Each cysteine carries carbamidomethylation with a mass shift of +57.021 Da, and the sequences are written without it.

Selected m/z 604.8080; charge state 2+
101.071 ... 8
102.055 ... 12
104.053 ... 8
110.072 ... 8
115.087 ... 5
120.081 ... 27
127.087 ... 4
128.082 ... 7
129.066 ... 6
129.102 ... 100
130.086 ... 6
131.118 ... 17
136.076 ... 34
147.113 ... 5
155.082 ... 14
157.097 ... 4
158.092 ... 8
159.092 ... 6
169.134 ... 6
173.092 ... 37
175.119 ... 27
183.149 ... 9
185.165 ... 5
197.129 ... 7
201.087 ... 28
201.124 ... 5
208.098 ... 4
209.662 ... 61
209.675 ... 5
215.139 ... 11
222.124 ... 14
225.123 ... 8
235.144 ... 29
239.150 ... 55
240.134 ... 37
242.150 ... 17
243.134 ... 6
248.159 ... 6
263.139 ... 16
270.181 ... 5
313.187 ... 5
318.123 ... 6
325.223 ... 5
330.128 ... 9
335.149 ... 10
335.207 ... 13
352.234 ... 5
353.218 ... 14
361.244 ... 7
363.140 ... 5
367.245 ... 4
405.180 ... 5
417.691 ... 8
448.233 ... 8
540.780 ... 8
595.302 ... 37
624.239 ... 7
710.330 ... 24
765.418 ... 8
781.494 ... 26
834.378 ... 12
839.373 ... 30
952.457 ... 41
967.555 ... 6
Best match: QKLEDFLCR - very high
Elemental formula: C52H85N15O16S
Precursor error: -0.4 ppm
Explained intensity: 36%
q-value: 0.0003
Residues whose order the peaks leave open: none
Marked peaks: a1 (101.071); imm. E (102.055); imm. F (120.081); y1-NH3 (158.092); y1 (175.119); b2-H2O (239.150); b2-NH3 (240.134); y2-NH3 (318.123); y2 (335.149); b3-H2O (352.234); b3-NH3 (353.218); y3 (448.233); y8^2 (540.780); y4 (595.302); y5 (710.330); y6 (839.373); y7 (952.457)

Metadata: Sample species: Macrostomum lignano. Recorded for this sample: strain: DV1. Enzyme: trypsin. Mass spectrometer Q Exactive, fragmentation HCD.